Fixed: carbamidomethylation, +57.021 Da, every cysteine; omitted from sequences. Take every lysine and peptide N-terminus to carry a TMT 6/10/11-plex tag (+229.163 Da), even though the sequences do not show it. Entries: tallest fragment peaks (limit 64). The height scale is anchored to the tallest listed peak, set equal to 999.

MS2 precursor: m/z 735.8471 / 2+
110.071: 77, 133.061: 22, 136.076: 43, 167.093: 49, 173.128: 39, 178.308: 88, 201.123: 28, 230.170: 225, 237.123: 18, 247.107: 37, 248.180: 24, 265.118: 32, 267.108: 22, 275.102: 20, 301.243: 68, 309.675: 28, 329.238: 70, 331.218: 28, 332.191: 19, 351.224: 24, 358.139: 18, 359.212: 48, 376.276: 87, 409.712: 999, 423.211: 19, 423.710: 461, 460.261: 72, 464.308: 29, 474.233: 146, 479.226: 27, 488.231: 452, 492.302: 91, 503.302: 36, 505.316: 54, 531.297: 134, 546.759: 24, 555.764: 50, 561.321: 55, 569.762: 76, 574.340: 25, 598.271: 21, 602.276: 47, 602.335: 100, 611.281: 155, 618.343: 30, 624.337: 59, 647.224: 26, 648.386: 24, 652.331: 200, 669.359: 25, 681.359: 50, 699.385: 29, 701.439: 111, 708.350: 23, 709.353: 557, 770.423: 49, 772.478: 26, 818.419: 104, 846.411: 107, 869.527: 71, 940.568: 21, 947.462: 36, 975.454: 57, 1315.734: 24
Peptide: VYCGHEYTVN [almost certain]
Modifications: only the fixed ones | Elemental formula: C62[13C]4H96N15[15N]O20S | Monoisotopic mass: 1469.6812 Da | Share of listed intensity explained: 54% | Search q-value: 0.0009 | Protein's organism: Mus musculus | Measured neutral mass: 1469.680 Da | Peptide ends: one end was not made by the enzyme | Order not fixed by the main ion series: T8-V9
What each peak is: 110.07 [immonium H] | 133.06 [y1] | 136.08 [immonium Y] | 173.13 [internal TV-CO] | 201.12 [internal TV] | 230.17 [whole tag] | 237.12 [internal YT-CO] | 247.11 [internal YT-H2O] | 265.12 [internal YT] | 267.11 [internal HE] | 301.24 [a1] | 329.24 [b1] | 423.71 [b5^2+] | 464.31 [a2] | 479.23 [b6-H2O^2+] | 488.23 [b6^2+] | 492.30 [b2] | 569.76 [b7^2+] | 611.28 [b8-H2O^2+] | 624.34 [a3] | 652.33 [b3] | 681.36 [a4] | 709.35 [b4] | 818.42 [a5] | 846.41 [b5] | 947.46 [a6] | 975.45 [b6]

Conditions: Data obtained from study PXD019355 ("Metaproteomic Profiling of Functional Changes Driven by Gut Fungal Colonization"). The origin of the sample is Mus musculus. Sample conditions: material: jejunal tissue. Digestion of the proteins employed trypsin. Tandem mass spectra were obtained on Orbitrap Fusion Lumos by means of HCD fragmentation.